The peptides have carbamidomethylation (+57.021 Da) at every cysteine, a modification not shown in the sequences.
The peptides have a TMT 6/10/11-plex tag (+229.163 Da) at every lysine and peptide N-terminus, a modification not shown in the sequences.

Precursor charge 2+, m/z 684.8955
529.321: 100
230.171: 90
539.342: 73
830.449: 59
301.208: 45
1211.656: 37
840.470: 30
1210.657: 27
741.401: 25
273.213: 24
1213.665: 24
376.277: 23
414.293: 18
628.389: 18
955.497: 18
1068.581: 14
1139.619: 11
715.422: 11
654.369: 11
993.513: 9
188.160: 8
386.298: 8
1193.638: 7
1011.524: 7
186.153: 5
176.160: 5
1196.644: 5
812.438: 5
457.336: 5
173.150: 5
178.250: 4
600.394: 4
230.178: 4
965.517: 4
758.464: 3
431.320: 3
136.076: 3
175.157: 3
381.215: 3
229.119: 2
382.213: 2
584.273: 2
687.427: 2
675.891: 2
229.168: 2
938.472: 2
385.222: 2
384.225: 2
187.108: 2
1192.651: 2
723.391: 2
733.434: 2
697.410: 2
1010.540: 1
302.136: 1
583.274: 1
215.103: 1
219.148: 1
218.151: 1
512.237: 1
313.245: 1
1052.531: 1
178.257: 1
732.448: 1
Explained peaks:
| m/z | ion |
|---|---|
| 136.076 | imm Y |
| 187.108 | internal VS |
| 215.103 | internal DV |
| 229.119 | internal LD |
| 230.171 | intact tag |
| 273.213 | a1 |
| 301.208 | b1 |
| 302.136 | internal DVS |
| 376.277 | y1 |
| 386.298 | a2 |
| 414.293 | b2 |
| 529.321 | b3 |
| 539.342 | y2 |
| 600.394 | a4 |
| 628.389 | b4 |
| 654.369 | y3 |
| 675.891 | parent-H2O^2 |
| 687.427 | a5 |
| 697.410 | b5-H2O |
| 715.422 | b5 |
| 723.391 | y4-H2O |
| 741.401 | y4 |
| 812.438 | b6-H2O |
| 830.449 | b6 |
| 840.470 | y5 |
| 938.472 | y6-NH3 |
| 955.497 | y6 |
| 965.517 | a7 |
| 993.513 | b7 |
| 1068.581 | y7 |
Candidate: ALDVSDYK
Conf.: 0.99
Mods: only the fixed ones | Formula: C56[13C]8H103N11[15N]2O19 | Precursor mass error: +4.5 ppm | Explained intensity: 76% | Bond coverage: 7 of 7 | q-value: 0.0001 | Neutral mass: 1367.776 Da | Order taken from the database: none

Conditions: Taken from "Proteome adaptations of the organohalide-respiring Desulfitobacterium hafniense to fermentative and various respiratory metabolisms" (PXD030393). In terms of species, the sample is from Desulfitobacterium hafniense DCB-2. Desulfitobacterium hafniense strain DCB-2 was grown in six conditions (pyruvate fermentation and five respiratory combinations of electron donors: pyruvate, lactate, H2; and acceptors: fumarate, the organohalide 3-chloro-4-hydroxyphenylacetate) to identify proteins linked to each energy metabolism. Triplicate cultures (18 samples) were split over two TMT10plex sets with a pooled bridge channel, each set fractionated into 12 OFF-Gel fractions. The sample: strain: DCB-2; material: cells; extract: OFF-Gel peptide fraction; fraction: 01. The protease here was trypsin. The fragmentation method was HCD, and the measurements were made on Orbitrap Fusion Lumos.